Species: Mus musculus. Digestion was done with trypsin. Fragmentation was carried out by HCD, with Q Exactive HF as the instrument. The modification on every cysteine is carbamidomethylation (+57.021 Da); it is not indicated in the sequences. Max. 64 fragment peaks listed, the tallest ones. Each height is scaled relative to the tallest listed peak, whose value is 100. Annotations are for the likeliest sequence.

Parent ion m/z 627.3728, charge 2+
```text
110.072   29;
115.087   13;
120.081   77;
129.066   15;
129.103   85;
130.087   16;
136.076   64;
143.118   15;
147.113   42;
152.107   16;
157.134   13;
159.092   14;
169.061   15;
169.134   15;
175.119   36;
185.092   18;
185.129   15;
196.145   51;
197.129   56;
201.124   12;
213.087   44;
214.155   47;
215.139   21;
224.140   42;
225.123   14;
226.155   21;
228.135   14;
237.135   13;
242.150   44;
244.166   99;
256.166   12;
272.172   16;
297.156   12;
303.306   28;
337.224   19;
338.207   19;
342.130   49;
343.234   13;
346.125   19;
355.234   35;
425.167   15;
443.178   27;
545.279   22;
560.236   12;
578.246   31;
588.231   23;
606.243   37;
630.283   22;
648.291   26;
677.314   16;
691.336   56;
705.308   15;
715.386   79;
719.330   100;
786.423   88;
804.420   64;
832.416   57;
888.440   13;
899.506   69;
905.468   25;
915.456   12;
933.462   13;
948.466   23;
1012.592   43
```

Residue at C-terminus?
The residue is arginine (R).

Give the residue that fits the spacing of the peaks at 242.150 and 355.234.
Gap: 113.084 | Match: leucine or isoleucine (L/I) | Residue mass: 113.084

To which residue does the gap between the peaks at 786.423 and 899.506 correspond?
A gap of 113.083 fits leucine or isoleucine (L/I), residue mass 113.084.

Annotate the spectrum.
y1 +R at 175.12, y5 at 545.28, y7 +GL at 715.39, y8 +A at 786.42, y9 +L at 899.51, y10 +L at 1012.59, b2 +QL at 242.15, b3 +L at 355.23, b2-H2O at 224.14, b2-NH3 at 225.12, b3-H2O at 337.22, b3-NH3 at 338.21, a2 at 214.16

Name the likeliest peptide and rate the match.
- QLLLAGLQNAGR: 0.95

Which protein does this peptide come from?
Gag-Pol polyprotein (gag-pro-pol, G4V4Z1), residues 333 to 344 (shared; other genes: 13).

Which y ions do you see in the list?
y1, y5, y7, y8, y9 and y10.

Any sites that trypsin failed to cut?
No missed cleavages.